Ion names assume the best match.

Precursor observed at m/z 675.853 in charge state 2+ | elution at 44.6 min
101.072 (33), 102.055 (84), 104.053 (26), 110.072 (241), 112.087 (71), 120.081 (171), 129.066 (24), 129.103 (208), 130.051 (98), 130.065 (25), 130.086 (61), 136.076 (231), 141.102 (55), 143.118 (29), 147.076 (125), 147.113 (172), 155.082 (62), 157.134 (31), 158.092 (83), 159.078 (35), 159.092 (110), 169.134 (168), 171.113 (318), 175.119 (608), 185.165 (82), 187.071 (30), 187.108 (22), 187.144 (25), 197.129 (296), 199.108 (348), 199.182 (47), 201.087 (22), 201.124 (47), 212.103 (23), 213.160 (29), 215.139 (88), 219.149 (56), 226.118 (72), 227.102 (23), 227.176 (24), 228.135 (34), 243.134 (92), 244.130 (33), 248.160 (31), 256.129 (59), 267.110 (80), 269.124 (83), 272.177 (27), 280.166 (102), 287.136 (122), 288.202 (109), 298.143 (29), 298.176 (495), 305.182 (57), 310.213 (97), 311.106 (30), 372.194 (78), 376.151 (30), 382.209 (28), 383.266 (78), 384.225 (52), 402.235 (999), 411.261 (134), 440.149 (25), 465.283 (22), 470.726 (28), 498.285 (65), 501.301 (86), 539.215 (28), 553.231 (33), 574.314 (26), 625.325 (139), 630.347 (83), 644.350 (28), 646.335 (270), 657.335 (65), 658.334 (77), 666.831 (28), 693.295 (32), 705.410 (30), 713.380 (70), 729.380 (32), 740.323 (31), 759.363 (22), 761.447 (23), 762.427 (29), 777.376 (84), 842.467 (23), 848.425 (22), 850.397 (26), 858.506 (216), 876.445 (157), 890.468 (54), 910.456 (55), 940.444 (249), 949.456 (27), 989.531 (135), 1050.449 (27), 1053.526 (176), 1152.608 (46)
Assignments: 147.113: y1 +K, 248.160: y2 +T, 305.182: y3 +G, 402.235: y4 +P, 501.301: y5 +V, 630.347: y6 +E, 777.376: y7 +M(+15.99), 940.444: y8 +Y, 470.726: y8 2+, 1053.526: y9 +I, 1152.608: y10 +V, 625.325: y11 2+ +P, 199.108: b2 +TP, 298.176: b3 +V, 411.261: b4 +I, 574.314: b5 +Y, 850.397: b7 +M(+15.99)E, 949.456: b8 +V, 129.103: y1-H2O, 130.086: y1-NH3, 384.225: y4-H2O, 713.380: y7-CH4SO, 759.363: y7-H2O, 876.445: y8-CH4SO, 989.531: y9-CH4SO, 280.166: b3-H2O, 171.113: a2, 383.266: a4, 155.082: int(PG), 159.078: int(GT), 169.134: int(PV-CO), 185.165: int(VI-CO), 197.129: int(PV), 213.160: int(VI), 256.129: int(PGT), 310.213: int(PVI), 311.106: int(YM(+15.99)), 376.151: int(M(+15.99)EV), 440.149: int(YM(+15.99)E), 539.215: int(YM(+15.99)EV), 553.231: int(IYM(+15.99)E), 102.055: E immonium, 104.053: M immonium, 136.076: Y immonium
Putative peptide: TPVIYM(+15.99)EVPGTK (0.99)
Modifications: oxidation on M6
Formula: C61H99N13O19S
Calculated mass: 1349.6901 Da
Explained intensity: 59%
Backbone bonds with an ion: 11 of 11
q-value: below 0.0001
Measured neutral mass: 1349.691 Da

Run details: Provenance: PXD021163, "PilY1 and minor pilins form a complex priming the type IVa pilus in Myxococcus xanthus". Source organism: Myxococcus xanthus DK 1622. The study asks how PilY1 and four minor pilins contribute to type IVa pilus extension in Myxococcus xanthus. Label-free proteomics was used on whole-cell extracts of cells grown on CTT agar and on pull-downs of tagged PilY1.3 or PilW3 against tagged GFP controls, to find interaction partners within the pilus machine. Sample conditions: strain: DK1622 derivative. Digestion was done with trypsin. Analysis was carried out on Q Exactive.